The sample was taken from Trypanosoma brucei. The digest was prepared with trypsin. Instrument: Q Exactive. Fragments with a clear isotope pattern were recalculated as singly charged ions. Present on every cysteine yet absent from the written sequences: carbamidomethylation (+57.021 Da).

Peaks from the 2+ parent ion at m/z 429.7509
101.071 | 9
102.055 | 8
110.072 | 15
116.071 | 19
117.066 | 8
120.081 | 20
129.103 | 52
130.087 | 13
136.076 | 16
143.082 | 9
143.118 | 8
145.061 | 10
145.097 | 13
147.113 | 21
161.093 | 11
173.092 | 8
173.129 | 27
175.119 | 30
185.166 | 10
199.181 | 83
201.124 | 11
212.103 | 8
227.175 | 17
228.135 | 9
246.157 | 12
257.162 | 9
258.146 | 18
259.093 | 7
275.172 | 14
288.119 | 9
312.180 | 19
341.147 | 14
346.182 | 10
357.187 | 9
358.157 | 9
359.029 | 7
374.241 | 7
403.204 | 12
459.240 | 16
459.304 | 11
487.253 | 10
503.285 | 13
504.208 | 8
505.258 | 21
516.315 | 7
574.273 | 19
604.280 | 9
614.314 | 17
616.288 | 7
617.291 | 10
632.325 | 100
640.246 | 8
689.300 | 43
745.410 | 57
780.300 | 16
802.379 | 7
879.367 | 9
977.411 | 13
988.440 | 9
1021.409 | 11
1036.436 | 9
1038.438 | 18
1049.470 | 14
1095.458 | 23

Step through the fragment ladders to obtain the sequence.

For precursor m/z 429.7509 and charge 2+: neutral mass 857.487 Da.

Starting from water plus a proton (19.018), the y series reads from the C-terminus:
y1 147.113: +128.095 = K
y2 275.172: +128.059 = Q
y3 374.241: +99.069 = V
y4 503.285: +129.044 = E
y5 632.325: +129.040 = E
y6 745.410: +113.085 = L/I
MH+ - last y ion: 113.08 = L/I

The spectrum matches LLEEVQK, whose calculated mass is 857.486 Da. The ladders do not distinguish L from I.

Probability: 0.99
Fragment assignments: {"147.113": "y1", "275.172": "y2", "374.241": "y3", "503.285": "y4", "632.325": "y5", "745.410": "y6", "227.175": "b2", "129.103": "y1-H2O", "130.087": "y1-NH3", "257.162": "y2-H2O", "258.146": "y2-NH3", "614.314": "y5-H2O", "199.181": "a2", "101.071": "imm Q", "102.055": "imm E"}